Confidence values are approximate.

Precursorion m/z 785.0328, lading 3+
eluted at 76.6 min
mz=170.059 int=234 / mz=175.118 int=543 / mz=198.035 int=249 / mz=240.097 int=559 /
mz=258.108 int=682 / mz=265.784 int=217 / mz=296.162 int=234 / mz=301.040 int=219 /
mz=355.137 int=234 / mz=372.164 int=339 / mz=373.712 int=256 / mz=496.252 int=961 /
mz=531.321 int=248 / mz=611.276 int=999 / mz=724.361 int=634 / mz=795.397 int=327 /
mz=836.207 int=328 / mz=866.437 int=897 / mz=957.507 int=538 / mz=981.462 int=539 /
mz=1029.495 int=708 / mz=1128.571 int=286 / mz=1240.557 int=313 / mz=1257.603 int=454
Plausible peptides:
1) EQVGWHYTNSGIDAALN(+0.98)GTYR, 0.90
Mods: deamidation on N17
Bond coverage: 8 of 20
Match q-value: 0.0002
Species: Nitrospira moscoviensis
Neutral mass: 2352.077 Da
Peak identities: y1+ (175.118) | b2-H2O+ (240.097) | b2+ (258.108) | y4+ (496.252) | y5+ (611.276) | y6+ (724.361) | y7+ (795.397) | y8+ (866.437) | y9+ (981.462)

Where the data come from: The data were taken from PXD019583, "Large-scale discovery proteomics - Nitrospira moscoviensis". The analysed material came from Nitrospira moscoviensis. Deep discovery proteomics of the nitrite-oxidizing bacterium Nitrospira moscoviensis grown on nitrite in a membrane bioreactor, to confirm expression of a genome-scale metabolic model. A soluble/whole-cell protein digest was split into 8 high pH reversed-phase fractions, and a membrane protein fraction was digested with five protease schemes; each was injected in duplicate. Sample details: run type: fraction series; strain: M-1; genome: NZ_CP011801.1; material: cells; medium: NOB mineral salts medium with nitrite; setting: membrane bioreactor, steady state; extract: soluble protein fraction, high pH reversed-phase fractionated; fraction: high pH fraction 4. Digestion: trypsin. Instrument = Q Exactive.